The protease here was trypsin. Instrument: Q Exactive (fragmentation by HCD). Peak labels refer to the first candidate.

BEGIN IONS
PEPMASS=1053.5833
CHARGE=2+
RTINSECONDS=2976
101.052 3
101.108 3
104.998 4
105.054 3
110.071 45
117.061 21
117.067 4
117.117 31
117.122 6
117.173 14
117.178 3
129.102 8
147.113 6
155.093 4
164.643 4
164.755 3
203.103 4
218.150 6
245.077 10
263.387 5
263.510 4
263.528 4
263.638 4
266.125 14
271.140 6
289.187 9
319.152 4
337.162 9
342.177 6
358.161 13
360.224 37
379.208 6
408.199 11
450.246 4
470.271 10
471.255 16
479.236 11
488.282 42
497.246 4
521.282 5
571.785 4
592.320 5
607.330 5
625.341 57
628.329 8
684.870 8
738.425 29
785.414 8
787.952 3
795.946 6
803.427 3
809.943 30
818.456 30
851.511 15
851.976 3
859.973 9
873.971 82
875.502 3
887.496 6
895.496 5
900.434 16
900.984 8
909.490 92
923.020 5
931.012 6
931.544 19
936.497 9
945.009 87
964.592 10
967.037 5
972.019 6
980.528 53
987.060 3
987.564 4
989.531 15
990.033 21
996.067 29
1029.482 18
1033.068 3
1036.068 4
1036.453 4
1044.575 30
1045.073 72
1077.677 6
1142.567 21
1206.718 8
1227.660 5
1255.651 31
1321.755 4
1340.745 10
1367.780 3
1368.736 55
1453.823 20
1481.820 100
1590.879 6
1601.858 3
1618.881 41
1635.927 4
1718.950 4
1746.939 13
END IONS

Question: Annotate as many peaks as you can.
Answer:
147.113  y1 +K
218.150  y2 +A
289.187  y3 +A
360.224  y4 +A
488.282  y5 +Q
625.341  y6 +H
738.425  y7 +L
851.511  y8 +L
964.592  y9 +L
1077.677  y10 +I
1206.718  y11 +E
1321.755  y12 +D
1635.927  y15 +SAR
818.456  y15^2+
931.544  y17^2+ +LL
996.067  y18^2+ +E
245.077  b2 +DE
358.161  b3 +L
785.414  b7
900.434  b8 +D
1029.482  b9 +E
1142.567  b10 +I
571.785  b10^2+
1255.651  b11 +L
628.329  b11^2+
1368.736  b12 +L
684.870  b12^2+
1481.820  b13 +L
1618.881  b14 +H
809.943  b14^2+
1746.939  b15 +Q
873.971  b15^2+
909.490  b16^2+ +A
945.009  b17^2+ +A
980.528  b18^2+ +A
129.102  y1-18
471.255  y5-17
987.060  y18-18^2+
1601.858  b14-17
900.984  b16-17^2+
936.497  b17-17^2+
972.019  b18-17^2+
1227.660  a11
1340.745  a12
1453.823  a13
1590.879  a14
1718.950  a15
1044.575  precursor-18^2+
1045.073  precursor-17^2+
266.125  internal-HQ
271.140  internal-QAA
337.162  internal-HQA
342.177  internal-QAAA
379.208  internal-LHQ
408.199  internal-HQAA
450.246  internal-LHQA
101.108  Imm-K
110.071  Imm-H
987.564  y18-18^2+ iso1

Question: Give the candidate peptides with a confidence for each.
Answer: DELLSARDEILLLHQAAAK, probability 99%

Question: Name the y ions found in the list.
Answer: y1, y2, y3, y4, y5, y6, y7, y8, y9, y10, y11, y12, y15, y17 and y18.

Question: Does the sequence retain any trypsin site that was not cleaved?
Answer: Yes, 1; the enzyme did not cut after R7.